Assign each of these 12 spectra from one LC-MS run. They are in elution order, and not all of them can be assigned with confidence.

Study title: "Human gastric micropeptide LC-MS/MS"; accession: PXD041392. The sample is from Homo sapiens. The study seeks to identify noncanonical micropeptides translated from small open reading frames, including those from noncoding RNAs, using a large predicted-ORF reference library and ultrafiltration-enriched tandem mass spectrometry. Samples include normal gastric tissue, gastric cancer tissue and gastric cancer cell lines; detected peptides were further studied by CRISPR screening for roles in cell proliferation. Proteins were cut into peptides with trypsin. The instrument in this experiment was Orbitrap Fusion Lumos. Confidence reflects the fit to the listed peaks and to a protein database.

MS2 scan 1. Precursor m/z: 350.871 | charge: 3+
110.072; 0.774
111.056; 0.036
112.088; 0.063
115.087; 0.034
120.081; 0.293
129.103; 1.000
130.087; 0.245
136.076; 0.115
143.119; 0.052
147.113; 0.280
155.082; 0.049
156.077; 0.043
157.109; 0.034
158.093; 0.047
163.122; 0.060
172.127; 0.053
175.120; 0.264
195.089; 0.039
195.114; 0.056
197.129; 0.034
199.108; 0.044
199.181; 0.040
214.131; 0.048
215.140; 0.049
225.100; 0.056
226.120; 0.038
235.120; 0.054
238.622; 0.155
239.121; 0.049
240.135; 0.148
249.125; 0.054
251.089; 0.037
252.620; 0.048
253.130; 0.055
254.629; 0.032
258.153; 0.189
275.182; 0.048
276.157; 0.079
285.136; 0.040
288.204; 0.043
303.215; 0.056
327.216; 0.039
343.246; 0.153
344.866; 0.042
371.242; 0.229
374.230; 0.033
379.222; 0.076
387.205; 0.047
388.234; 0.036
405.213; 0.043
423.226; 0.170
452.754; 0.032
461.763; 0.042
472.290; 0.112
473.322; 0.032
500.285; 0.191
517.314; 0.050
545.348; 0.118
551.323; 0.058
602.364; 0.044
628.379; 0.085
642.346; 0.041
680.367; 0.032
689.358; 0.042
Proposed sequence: RTIEKFEK (secure)
Calculated mass: 1049.5869 Da | Matched intensity: 51%
Peak assignments: 112.088 [imm(R-17)], 120.081 [imm(F)], 129.103 [y1-18], 130.087 [y1-17], 147.113 [y1], 258.153 [b2], 276.157 [y2], 343.246 [a3], 344.866 [p-18^3], 371.242 [b3], 379.222 [b6-18^2], 388.234 [b6^2], 405.213 [y3-18], 423.226 [y3], 452.754 [b7^2], 472.290 [a4], 500.285 [b4], 551.323 [y4], 628.379 [b5], 680.367 [y5]

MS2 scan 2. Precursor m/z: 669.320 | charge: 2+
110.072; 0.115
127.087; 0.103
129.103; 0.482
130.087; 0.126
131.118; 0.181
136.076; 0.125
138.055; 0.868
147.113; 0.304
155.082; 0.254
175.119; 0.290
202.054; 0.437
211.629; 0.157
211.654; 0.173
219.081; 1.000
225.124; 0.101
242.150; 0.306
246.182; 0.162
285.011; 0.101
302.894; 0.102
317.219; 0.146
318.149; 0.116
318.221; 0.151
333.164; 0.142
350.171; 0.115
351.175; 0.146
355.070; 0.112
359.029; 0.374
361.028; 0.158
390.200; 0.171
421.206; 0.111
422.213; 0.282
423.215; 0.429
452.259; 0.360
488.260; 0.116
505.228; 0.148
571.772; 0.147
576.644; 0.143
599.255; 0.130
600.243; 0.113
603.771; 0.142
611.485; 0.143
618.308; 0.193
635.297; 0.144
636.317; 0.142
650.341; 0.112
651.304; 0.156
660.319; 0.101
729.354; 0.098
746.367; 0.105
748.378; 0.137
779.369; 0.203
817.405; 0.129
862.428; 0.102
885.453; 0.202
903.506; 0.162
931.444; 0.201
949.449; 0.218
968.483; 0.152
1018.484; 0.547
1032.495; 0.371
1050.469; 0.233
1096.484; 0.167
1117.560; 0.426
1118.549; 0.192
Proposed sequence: IQM(ox)SNLM(ox)NQAR (secure)
Calculated mass: 1336.6228 Da | Matched intensity: 20%
Peak assignments: 175.119 [y1], 225.124 [b2-17], 242.150 [b2], 318.149 [y5^2], 488.260 [y4], 603.771 [y10-18^2], 635.297 [y5], 660.319 [p-18^2], 748.378 [y6], 862.428 [y7], 885.453 [y8-64], 931.444 [y8-18], 949.449 [y8], 1032.495 [y9-64], 1096.484 [y9]
Probably mixed in: AM(ox)VSNAQLDNEK, charge 2, m/z 668.32; its peaks: 147.113 [y1], 219.081 [b2], 390.200 [y3], 505.228 [y4], 618.308 [y5], 746.367 [y6], 817.405 [y7], 1018.484 [y9]

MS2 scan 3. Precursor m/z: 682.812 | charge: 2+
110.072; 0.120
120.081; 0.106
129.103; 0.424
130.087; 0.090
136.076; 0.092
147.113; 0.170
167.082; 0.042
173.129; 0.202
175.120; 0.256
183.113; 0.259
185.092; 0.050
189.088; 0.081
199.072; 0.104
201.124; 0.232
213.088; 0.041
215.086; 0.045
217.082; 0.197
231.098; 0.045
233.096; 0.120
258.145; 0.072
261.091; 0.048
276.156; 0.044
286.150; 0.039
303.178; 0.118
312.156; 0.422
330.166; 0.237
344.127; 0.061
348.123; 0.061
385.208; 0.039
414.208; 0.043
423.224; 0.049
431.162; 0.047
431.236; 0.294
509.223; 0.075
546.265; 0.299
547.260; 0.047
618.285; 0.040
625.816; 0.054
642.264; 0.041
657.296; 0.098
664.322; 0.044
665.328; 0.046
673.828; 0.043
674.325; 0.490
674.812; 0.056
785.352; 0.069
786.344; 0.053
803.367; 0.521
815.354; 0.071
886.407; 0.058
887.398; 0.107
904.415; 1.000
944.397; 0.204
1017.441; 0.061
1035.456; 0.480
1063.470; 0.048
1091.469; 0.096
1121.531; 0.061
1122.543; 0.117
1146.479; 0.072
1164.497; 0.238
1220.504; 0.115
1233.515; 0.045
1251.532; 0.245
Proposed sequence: LSEMTEQDQQR (secure)
Calculated mass: 1363.6038 Da | Matched intensity: 72%
Peak assignments: 173.129 [a2], 175.120 [y1], 183.113 [b2-18], 189.088 [internal-SE-28], 199.072 [internal-SE-18], 201.124 [b2], 213.088 [internal-TE-18], 215.086 [internal-MT-18], 217.082 [internal-SE], 231.098 [internal-TE], 233.096 [internal-MT], 261.091 [internal-EM], 286.150 [y2-17], 303.178 [y2], 312.156 [b3-18], 330.166 [b3], 348.123 [internal-SEM], 414.208 [y3-17], 431.236 [y3], 509.223 [y8-18^2], 546.265 [y4], 657.296 [y5-17], 674.325 [y5], 785.352 [y6-18], 786.344 [y6-17], 803.367 [y6], 886.407 [y7-18], 904.415 [y7], 1017.441 [y8-18], 1035.456 [y8], 1146.479 [y9-18], 1164.497 [y9], 1233.515 [y10-18], 1251.532 [y10]

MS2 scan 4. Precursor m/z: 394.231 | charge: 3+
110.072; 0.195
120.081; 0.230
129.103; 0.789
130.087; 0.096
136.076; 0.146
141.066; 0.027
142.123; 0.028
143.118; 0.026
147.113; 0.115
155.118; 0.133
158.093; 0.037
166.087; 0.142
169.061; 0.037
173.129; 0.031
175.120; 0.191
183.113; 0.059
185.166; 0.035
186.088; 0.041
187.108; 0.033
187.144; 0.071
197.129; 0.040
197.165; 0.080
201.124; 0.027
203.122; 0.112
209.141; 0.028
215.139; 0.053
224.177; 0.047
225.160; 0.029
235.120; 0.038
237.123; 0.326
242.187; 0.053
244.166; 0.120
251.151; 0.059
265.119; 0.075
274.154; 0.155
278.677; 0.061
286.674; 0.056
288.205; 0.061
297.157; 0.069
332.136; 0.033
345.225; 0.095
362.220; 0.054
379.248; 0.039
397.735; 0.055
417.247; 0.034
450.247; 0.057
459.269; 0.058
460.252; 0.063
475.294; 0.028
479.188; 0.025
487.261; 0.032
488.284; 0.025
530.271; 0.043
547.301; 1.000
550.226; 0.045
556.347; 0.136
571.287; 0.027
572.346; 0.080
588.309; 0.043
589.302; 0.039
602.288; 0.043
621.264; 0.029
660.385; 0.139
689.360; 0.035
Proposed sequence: KIHLTENGIR (secure)
Calculated mass: 1179.6724 Da | Matched intensity: 16%
Peak assignments: 110.072 [imm(H)], 158.093 [y1-17], 175.120 [y1], 224.177 [b2-18], 225.160 [b2-17], 242.187 [b2], 288.205 [y2], 345.225 [y3], 362.220 [b3-17], 379.248 [b3], 459.269 [y4], 571.287 [y5-17], 588.309 [y5], 689.360 [y6]

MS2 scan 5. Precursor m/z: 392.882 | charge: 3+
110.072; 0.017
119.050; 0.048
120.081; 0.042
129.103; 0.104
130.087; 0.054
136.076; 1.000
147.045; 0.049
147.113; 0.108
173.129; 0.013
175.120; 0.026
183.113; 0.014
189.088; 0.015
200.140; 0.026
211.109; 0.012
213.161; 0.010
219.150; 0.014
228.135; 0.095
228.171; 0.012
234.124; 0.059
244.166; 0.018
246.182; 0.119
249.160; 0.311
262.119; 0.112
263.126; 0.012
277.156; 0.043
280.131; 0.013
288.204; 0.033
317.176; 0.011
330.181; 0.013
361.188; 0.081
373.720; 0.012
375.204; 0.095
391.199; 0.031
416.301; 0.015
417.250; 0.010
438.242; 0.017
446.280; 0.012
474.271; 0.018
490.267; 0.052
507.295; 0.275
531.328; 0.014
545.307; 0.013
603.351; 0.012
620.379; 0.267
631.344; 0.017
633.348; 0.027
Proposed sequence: (ac)-EFVTALADLR (uncertain)
Peak assignments: 120.081 [imm(F)], 175.120 [y1], 288.204 [y2], 474.271 [y4]

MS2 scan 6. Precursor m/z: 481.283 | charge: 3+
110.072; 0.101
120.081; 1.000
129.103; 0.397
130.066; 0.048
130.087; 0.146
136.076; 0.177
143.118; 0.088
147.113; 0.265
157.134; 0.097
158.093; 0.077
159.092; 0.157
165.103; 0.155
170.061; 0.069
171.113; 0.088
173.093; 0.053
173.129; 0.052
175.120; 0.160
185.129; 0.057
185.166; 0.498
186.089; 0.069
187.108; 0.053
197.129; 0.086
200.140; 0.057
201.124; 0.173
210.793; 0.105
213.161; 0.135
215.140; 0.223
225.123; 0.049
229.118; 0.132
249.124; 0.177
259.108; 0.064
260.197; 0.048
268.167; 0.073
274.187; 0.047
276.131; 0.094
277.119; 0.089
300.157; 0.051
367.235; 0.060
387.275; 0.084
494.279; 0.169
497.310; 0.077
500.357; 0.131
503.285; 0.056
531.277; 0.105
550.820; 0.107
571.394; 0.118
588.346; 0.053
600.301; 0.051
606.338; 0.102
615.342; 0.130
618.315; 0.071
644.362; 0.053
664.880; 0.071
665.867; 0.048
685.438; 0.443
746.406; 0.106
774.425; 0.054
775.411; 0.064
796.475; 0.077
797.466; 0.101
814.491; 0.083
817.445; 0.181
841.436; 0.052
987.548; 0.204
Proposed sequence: DLLLGLALPYPEK (secure)
Calculated mass: 1440.8228 Da | Matched intensity: 26%
Peak assignments: 129.103 [y1-18], 130.066 [y2-17^2], 130.087 [y1-17], 136.076 [imm(Y)], 147.113 [y1], 187.108 [y3^2], 201.124 [a2], 229.118 [b2], 494.279 [y9^2], 550.820 [y10^2], 746.406 [y6], 817.445 [y7], 987.548 [y9]

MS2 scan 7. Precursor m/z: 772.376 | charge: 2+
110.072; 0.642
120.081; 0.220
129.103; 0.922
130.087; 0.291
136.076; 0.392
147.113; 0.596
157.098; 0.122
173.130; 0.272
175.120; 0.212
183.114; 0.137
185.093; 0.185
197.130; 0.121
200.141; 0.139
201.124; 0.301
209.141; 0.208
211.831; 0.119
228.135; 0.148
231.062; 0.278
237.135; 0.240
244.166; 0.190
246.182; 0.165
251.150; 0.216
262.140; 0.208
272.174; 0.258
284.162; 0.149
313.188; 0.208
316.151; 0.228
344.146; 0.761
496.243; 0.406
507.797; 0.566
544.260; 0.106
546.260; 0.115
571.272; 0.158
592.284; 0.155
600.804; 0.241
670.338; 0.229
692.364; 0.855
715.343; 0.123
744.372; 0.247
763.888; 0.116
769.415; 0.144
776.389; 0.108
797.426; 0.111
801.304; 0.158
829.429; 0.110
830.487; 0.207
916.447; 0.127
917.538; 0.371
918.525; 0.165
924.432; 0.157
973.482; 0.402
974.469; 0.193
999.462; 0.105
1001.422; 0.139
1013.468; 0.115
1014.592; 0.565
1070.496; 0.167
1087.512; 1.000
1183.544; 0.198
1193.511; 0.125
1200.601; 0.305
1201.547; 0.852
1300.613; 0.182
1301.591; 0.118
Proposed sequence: DDILNGSHPVSFDK (secure)
Calculated mass: 1542.7314 Da | Matched intensity: 51%
Peak assignments: 110.072 [imm(H)], 120.081 [imm(F)], 129.103 [y1-18], 130.087 [y1-17], 147.113 [y1], 197.130 [internal-PV], 200.141 [internal-LN-28], 228.135 [internal-LN], 231.062 [b2], 262.140 [y2], 284.162 [internal-PVS], 316.151 [a3], 344.146 [b3], 496.243 [y4], 544.260 [y10^2], 546.260 [internal-PVSFD], 571.272 [b5], 592.284 [y11-17^2], 600.804 [y11^2], 692.364 [y6], 829.429 [y7], 916.447 [y8], 973.482 [y9], 1070.496 [y10-17], 1087.512 [y10], 1200.601 [y11]

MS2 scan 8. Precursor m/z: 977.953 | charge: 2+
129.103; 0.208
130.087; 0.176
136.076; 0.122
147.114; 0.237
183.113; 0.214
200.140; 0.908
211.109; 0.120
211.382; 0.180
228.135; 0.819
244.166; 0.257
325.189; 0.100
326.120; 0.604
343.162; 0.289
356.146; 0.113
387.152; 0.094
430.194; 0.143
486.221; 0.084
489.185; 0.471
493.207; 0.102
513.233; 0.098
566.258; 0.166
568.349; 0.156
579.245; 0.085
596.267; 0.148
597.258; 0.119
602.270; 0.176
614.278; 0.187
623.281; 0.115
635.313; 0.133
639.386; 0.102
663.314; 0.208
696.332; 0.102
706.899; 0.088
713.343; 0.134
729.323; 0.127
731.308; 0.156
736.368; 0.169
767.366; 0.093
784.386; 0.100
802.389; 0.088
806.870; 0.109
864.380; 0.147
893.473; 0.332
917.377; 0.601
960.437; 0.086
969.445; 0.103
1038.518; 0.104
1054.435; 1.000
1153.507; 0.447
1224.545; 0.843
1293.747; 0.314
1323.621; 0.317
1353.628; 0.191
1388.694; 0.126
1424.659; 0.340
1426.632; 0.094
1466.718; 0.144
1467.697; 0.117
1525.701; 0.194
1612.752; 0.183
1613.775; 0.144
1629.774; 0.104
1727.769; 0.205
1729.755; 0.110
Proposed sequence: KPDNHQSPGKENGEFDR (uncertain); alternatively VESSQEANAEVM(ox)REMTK (outside chance)
Peak assignments for the first candidate: 566.258 [y4], 623.281 [y5], 969.445 [p-17^2], 1729.755 [y15]

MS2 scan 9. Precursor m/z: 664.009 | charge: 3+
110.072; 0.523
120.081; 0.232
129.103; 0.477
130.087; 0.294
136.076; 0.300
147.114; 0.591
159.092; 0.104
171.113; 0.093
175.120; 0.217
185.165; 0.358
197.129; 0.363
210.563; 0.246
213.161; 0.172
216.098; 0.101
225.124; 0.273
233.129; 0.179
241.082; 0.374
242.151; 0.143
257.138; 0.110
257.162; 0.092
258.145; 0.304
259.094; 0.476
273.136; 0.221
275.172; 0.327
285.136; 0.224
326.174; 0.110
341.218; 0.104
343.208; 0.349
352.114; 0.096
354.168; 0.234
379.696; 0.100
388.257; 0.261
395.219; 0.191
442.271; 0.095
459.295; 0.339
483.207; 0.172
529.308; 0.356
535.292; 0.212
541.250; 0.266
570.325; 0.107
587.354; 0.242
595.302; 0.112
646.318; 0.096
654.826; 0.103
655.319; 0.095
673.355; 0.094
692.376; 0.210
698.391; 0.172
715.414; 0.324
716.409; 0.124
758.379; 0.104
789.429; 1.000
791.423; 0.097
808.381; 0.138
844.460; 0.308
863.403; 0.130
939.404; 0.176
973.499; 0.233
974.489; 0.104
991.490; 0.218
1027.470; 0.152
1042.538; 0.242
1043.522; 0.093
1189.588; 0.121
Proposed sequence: LVQAAQM(ox)LQSDPYSVPAR (secure)
Calculated mass: 1988.9990 Da | Matched intensity: 25%
Peak assignments: 136.076 [imm(Y)], 175.120 [y1], 185.165 [a2], 213.161 [b2], 341.218 [b3], 343.208 [y3], 395.219 [y7^2], 529.308 [y5], 692.376 [y6], 758.379 [b7], 789.429 [y7], 991.490 [y9]

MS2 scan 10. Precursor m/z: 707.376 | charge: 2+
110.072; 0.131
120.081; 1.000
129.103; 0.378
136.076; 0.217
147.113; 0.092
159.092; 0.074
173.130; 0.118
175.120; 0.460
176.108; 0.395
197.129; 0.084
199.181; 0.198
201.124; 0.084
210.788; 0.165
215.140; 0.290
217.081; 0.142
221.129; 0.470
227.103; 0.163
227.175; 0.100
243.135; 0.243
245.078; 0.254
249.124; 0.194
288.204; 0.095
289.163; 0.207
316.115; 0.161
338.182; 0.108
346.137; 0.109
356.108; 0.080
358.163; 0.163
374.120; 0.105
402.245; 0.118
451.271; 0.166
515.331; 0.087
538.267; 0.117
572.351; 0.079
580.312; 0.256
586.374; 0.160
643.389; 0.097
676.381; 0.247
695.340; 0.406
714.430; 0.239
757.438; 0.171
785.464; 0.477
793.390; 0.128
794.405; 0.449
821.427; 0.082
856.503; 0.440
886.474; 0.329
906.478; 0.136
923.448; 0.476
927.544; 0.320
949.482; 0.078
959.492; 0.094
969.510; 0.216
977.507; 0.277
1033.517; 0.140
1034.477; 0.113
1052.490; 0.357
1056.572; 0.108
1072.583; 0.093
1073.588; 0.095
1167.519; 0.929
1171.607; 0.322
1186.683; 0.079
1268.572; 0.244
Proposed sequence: LEDEAAAQALIGGR (secure)
Calculated mass: 1412.7260 Da | Matched intensity: 28%
Peak assignments: 175.120 [y1], 215.140 [a2], 243.135 [b2], 289.163 [y3], 316.115 [internal-DEA], 356.108 [internal-EDE-18], 358.163 [b3], 374.120 [internal-EDE], 402.245 [y4], 515.331 [y5], 586.374 [y6], 714.430 [y7], 785.464 [y8], 856.503 [y9], 927.544 [y10], 1056.572 [y11], 1171.607 [y12]

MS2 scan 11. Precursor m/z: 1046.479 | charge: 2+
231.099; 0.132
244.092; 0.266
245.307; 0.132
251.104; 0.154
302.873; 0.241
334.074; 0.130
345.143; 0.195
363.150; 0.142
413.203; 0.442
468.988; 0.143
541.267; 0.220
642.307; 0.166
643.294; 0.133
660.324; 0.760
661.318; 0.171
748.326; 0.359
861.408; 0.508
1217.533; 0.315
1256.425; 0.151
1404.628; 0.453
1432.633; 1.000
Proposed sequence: (ac)-M(ox)FQAAERPQEWAMEGPR (uncertain)
Peak assignments: 642.307 [y6-18], 643.294 [y6-17], 660.324 [y6], 1404.628 [a11], 1432.633 [b11]

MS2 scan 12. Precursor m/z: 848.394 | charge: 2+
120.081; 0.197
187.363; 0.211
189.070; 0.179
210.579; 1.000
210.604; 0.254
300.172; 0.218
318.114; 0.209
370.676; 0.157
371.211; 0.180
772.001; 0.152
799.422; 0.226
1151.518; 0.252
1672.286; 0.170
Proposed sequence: GMEARGMDARGLEM(ox)R (outside chance); alternatively GMEARGM(ox)DARGLEMR (outside chance)
Peak assignments for the first candidate: 189.070 [b2], 318.114 [b3], 1151.518 [y10]